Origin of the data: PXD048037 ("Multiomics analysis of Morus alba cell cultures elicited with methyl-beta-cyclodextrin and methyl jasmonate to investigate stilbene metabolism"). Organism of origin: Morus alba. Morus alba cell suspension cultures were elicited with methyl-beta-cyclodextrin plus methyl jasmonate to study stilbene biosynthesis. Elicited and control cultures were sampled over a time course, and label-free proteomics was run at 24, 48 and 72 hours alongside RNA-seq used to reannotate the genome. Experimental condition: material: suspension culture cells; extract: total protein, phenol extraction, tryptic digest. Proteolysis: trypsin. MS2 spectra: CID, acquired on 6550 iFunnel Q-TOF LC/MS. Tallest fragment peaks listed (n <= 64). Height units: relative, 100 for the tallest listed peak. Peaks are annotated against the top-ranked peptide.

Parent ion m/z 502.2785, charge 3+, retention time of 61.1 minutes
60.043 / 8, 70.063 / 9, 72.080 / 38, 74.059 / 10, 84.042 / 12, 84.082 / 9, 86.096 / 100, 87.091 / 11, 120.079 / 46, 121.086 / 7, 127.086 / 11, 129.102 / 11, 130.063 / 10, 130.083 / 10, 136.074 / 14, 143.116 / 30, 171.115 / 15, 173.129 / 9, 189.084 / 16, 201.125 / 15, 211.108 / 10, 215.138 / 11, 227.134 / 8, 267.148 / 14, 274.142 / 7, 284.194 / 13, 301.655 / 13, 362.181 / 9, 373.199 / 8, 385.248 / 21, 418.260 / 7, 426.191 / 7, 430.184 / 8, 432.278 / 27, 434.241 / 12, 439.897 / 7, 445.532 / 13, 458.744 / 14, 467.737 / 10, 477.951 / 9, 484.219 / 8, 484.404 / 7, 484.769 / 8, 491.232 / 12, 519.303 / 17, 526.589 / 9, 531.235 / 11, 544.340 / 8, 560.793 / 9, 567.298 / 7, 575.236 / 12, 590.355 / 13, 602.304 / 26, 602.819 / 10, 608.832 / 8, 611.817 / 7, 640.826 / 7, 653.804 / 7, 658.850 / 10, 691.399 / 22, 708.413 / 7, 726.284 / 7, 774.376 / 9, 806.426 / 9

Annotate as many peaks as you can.
60.04: imm(S)
72.08: imm(V)
74.06: y1++
84.08: imm(K-NH3)
86.10: imm(L/I)
129.10: y1-H2O
143.12: a2
171.12: b2
173.13: y3++
215.14: internal IT
274.14: internal SSV
284.19: b3
385.25: b4
432.28: y4
458.74: y9-H2O++
467.74: y9++
560.79: y11++
590.36: y6
602.30: y12-H2O++
658.85: y13-H2O++
691.40: y7
806.43: y8

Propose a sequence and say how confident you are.
GLITSVQDTASSVVK (99%)

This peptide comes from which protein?
Plastid-lipid-associated protein (L484_014140, W9R965, Morus notabilis), residues 257 to 271.

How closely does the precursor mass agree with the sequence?
Calculated m/z: 502.2788; error: -0.5 ppm.

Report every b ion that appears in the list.
b2, b3 and b4.

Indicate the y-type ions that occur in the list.
y1, y3, y4, y6, y7, y8, y9 and y11.